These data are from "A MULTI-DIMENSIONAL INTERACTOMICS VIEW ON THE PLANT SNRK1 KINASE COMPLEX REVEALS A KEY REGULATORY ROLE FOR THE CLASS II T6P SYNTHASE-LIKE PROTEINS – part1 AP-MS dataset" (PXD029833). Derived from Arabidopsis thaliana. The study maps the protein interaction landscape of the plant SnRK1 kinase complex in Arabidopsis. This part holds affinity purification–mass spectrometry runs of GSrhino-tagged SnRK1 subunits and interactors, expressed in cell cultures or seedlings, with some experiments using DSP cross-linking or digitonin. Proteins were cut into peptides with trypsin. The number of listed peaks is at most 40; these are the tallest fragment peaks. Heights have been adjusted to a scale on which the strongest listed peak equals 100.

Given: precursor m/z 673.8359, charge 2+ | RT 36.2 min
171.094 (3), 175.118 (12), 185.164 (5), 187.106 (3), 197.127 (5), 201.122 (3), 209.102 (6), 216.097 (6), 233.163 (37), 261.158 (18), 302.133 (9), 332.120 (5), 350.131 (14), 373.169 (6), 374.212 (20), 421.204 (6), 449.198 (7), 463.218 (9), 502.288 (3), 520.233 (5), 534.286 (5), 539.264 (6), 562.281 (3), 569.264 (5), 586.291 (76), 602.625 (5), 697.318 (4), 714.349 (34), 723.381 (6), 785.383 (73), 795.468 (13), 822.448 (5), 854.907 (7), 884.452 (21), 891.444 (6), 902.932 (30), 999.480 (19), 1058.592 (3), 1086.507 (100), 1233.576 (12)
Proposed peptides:
  IFSDVAQPDQAR (99%)
Modifications: none; Precursor error: -4.0 ppm; Explained intensity: 79%; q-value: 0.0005; Precursor neutral mass: 1345.657 Da; Termini: one end was not made by the enzyme
Explained peaks: y1+ (175.118), y3+ (374.212), y5+ (586.291), y6+ (714.349), y7+ (785.383), y8+ (884.452), y9+ (999.480), y10+ (1086.507), y11+ (1233.576), b2+ (261.158), b4+ (463.218), b5+ (562.281), y5-NH3+ (569.264), y6-NH3+ (697.318), a2+ (233.163), a5+ (534.286), SDV internal (302.133), FSD-H2O internal (332.120), FSD internal (350.131), SDVA internal (373.169), FSDV internal (449.198)